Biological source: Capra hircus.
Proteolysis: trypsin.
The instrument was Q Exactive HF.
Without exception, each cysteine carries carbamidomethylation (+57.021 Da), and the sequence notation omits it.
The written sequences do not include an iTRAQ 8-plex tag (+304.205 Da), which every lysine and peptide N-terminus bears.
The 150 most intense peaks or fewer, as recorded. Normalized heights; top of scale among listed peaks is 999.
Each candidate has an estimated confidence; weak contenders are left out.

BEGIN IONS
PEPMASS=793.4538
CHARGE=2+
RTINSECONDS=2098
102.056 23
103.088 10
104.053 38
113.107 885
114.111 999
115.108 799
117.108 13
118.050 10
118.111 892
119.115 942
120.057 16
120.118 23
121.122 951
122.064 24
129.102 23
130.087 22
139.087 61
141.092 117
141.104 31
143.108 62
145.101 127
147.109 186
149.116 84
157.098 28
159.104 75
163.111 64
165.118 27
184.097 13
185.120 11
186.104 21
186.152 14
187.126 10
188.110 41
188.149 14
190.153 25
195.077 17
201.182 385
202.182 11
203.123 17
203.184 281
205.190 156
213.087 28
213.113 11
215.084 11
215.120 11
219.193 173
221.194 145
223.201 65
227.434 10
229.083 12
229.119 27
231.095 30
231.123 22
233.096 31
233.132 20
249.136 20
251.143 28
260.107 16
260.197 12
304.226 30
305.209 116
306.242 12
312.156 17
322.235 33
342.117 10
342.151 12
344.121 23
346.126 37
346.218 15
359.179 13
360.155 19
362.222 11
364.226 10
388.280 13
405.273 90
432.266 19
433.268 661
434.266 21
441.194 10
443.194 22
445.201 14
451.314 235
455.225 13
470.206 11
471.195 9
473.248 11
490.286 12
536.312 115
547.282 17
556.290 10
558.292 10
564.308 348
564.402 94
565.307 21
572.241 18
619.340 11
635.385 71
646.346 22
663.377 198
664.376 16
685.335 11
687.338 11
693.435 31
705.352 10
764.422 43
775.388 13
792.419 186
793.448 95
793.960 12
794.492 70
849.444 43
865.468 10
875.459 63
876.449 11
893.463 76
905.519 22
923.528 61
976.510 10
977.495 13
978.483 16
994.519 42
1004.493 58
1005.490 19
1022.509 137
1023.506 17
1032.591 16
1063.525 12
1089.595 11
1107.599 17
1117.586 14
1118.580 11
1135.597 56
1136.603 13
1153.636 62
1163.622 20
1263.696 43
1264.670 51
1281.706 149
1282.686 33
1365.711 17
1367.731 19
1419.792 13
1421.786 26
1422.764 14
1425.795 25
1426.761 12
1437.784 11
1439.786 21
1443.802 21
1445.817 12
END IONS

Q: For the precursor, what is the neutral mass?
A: Take the m/z, subtract 1.00728, multiply what remains by 2, and you get 1584.893 Da.

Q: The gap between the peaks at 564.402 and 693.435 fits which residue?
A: The gap is 129.033, which matches glutamate (E), residue mass 129.043.

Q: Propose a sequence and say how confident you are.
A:
#1 QMVETELK, 99%

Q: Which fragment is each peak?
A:
102.056 → imm(E)
104.053 → imm(M)
113.107 → tag reporter
114.111 → tag reporter
115.108 → tag reporter
117.108 → tag reporter
118.111 → tag reporter
119.115 → tag reporter
120.118 → tag reporter
121.122 → tag reporter
213.087 → int(ET-H2O)
229.119 → int(VE)
231.095 → int(ET)
305.209 → intact tag
360.155 → int(MVE)
405.273 → a1
433.268 → b1
434.266 → b1 iso1
451.314 → y1
536.312 → a2
547.282 → b2-NH3
564.308 → b2
564.402 → y2
565.307 → b2 iso1
635.385 → a3
646.346 → b3-NH3
663.377 → b3
664.376 → b3 iso1
693.435 → y3
775.388 → b4-NH3
793.448 → parent^2+
865.468 → a5
875.459 → b5-H2O
876.449 → b5-NH3
893.463 → b5
905.519 → y5-H2O
923.528 → y5
1004.493 → b6-H2O
1005.490 → b6-H2O iso1
1022.509 → b6
1023.506 → b6 iso1
1107.599 → a7
1117.586 → b7-H2O
1118.580 → b7-H2O iso1
1135.597 → b7
1136.603 → b7 iso1
1153.636 → y7